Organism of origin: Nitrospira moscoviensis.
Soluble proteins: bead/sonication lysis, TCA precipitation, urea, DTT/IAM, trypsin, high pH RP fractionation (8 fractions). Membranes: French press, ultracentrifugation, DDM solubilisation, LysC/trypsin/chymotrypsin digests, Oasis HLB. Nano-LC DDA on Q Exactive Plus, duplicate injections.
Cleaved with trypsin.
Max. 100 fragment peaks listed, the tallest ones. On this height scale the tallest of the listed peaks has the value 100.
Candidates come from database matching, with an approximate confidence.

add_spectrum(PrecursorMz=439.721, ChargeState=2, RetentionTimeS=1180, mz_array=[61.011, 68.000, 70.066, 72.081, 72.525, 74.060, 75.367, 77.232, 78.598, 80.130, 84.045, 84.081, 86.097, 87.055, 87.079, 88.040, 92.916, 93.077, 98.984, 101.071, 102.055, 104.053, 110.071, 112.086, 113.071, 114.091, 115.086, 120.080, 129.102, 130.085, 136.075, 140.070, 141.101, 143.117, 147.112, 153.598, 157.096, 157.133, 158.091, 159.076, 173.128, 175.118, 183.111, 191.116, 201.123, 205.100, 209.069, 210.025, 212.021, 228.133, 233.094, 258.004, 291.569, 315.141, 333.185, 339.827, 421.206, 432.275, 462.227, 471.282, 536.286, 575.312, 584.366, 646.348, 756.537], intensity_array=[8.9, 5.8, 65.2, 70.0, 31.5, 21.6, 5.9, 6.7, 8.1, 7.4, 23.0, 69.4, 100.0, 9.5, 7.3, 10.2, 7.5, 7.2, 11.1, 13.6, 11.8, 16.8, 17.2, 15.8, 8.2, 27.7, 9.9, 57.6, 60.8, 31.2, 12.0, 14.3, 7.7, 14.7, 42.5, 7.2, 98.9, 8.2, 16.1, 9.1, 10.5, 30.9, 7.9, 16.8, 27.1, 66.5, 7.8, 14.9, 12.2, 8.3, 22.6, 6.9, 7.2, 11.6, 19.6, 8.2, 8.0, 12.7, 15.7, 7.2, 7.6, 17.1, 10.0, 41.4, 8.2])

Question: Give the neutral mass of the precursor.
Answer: Mass (neutral) 877.427 Da, computed as (m/z − 1.00728) × 2.

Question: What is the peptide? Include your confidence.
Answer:
* TMALETGR: almost certain, 99%

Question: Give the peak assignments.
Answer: 74.060 a1, 84.045 Imm-E-H2O, 86.097 Imm-L/I, 102.055 Imm-E, 104.053 Imm-M, 112.086 Imm-R-NH3, 158.091 y1-NH3, 175.118 y1, 205.100 a2, 233.094 b2, 333.185 y3, 462.227 y4, 575.312 y5, 646.348 y6